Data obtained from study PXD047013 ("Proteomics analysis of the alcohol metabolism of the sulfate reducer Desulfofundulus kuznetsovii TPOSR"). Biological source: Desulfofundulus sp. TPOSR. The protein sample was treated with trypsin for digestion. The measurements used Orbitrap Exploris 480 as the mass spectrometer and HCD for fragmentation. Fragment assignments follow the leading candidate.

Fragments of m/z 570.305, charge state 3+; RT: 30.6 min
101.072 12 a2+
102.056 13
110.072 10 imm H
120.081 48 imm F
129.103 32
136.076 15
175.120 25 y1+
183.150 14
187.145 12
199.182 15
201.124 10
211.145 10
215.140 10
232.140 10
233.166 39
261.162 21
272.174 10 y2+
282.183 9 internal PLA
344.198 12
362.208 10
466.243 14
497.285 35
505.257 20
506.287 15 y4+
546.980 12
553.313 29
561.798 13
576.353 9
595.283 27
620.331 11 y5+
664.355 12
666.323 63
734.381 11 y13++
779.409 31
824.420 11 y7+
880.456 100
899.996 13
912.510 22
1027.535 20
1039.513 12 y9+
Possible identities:
1. AGLPLAFSQGFNPHPR: 0.90
Mods: none | Chemical formula: C79H117N23O20 | Matched intensity: 21% | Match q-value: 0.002 | Measured neutral mass: 1707.893 Da
Probable second peptide in the scan: IFTLAEYAGR [z=2] - y2+ 232.140, b2+ 261.162, b3+ 362.208, y4+ 466.243, y5+ 595.283, y6+ 666.323, y7+ 779.409, y8+ 880.456